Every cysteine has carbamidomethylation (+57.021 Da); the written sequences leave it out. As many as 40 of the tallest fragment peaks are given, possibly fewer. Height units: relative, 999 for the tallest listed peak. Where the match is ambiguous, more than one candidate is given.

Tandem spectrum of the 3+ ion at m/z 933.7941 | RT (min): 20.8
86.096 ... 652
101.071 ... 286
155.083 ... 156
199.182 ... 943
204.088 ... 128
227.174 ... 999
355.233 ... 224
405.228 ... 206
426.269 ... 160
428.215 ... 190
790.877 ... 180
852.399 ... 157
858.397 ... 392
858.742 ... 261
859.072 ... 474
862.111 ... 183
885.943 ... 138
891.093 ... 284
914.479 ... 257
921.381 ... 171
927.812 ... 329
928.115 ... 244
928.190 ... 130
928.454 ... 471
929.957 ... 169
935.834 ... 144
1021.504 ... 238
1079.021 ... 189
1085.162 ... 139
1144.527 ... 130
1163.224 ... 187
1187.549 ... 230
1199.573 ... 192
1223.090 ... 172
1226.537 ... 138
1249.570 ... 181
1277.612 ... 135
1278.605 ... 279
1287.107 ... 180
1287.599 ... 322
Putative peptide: IIQASMNPSSHKLDEELCQTLTQR
Conf.: 90%
Also possible: n/a
Theoretical neutral mass: 2798.3691 Da
Mass error: -3.1 ppm
Share of listed intensity explained: 53%
Backbone bonds with an ion: 6 of 23
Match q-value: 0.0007
Source protein: Spermatosis and centriole associated 1 (SPATC1, A0A9L0TIY4)
Residues: 515-538
Organism: Equus caballus
Precursor neutral mass: 2798.360 Da
Order taken from the database: S5-N7, P8-S10, H11-D14, E15-R24
Identified fragments: [(86.096, "L/I immonium"), (101.071, "Q immonium"), (199.182, "a(2)"), (227.174, "b(2)"), (355.233, "b(3)"), (426.269, "b(4)"), (885.943, "y(14)^2"), (928.115, "precursor-NH3^3"), (928.454, "precursor-NH3^3+i"), (1021.504, "y(17)^2"), (1187.549, "y(20)^2"), (1223.090, "y(21)^2"), (1277.612, "y(10)"), (1278.605, "y(22)-NH3^2"), (1287.107, "y(22)^2"), (1287.599, "y(22)^2+i")]

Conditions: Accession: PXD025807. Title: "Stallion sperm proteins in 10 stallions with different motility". Origin (species): Equus caballus. Conditions of this sample: material: spermatozoa; method: reversed-phase UHPLC, positive ESI, Q-TOF, auto MS/MS, label-free. Proteolysis: trypsin. The fragmentation method was CID.